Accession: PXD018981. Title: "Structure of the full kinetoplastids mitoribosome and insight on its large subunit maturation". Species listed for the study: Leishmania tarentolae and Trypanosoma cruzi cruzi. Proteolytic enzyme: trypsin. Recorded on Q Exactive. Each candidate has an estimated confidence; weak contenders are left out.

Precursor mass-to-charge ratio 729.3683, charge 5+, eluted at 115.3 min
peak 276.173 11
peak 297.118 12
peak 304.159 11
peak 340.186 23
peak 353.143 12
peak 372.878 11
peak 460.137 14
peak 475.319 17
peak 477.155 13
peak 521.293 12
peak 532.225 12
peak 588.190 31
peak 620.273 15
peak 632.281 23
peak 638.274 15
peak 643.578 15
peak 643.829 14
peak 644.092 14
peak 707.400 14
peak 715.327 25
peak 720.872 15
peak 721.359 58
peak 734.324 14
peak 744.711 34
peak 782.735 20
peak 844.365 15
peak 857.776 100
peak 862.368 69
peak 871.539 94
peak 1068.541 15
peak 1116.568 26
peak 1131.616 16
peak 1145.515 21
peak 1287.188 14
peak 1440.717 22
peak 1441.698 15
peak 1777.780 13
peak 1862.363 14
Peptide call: SHPYFTEPLPELPHLNTTKPVVYTC(cam)GTMKER
How sure: good
Modified residues: carbamidomethylation on C25
Formula: C164H252N42O48S2
Monoisotopic mass: 3641.8011 Da
Error: +1.1 ppm
Explained intensity: 48%
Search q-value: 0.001
Explained peaks: 304.159 y2; 721.359 y6; 1145.515 y9; 1440.717 y12; 1116.568 y19++; 744.711 y19+++; 857.776 y22+++; 632.281 b5; 862.368 b7; 715.327 b6-H2O; 844.365 b7-H2O; 340.186 internal-EPL